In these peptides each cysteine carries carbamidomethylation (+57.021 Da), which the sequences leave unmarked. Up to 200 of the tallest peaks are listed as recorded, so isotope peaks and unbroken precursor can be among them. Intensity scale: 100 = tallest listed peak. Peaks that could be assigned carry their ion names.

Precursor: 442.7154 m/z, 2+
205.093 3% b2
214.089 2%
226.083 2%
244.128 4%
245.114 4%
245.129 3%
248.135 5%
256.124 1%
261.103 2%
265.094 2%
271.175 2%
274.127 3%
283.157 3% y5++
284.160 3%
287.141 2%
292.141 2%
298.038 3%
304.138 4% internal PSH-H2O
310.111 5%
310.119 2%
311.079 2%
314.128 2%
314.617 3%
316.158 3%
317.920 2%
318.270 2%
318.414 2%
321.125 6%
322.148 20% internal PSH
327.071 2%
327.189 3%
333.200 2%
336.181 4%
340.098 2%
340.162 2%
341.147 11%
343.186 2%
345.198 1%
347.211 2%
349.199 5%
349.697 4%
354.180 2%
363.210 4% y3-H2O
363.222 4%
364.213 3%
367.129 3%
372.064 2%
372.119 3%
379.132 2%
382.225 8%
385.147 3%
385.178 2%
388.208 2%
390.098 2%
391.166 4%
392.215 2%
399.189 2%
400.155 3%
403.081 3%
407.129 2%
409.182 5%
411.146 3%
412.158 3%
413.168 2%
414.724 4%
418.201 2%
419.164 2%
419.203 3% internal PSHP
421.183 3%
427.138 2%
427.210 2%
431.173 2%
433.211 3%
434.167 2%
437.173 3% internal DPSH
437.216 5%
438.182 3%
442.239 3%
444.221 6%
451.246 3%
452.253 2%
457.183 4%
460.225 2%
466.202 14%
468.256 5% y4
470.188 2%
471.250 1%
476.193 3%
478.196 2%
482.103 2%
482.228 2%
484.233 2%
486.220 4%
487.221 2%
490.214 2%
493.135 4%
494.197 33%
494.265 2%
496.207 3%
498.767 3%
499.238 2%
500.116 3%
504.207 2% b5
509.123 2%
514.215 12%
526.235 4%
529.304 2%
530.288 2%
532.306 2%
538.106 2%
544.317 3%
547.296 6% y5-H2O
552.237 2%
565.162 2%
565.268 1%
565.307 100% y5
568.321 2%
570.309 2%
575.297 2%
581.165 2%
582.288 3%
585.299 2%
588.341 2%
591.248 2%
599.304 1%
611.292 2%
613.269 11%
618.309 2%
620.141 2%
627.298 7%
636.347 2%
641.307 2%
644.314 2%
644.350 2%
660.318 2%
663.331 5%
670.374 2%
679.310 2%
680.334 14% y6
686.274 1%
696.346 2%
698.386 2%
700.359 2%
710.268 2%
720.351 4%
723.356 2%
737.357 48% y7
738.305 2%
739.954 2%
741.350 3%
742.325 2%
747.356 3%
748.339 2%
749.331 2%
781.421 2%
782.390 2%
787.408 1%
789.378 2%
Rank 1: FGDPSHPK
How sure: 0.98
Molecular formula: C40H57N11O12
Share of listed intensity explained: 33%
Backbone bonds with an ion: 5 of 7
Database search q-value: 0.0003
From protein: Phosphoribosylformylglycinamidine synthase subunit PurL (purL, Q9A5F0)
Residues: 137-144
Organism: Caulobacter vibrioides
Precursor neutral mass: 883.416 Da

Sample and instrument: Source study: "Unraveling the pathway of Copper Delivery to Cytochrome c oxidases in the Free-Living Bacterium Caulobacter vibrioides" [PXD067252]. This one is from Caulobacter vibrioides NA1000. Recorded for this sample: strain: NA1000; material: whole cells. The digestion used trypsin. Instrument = timsTOF Pro.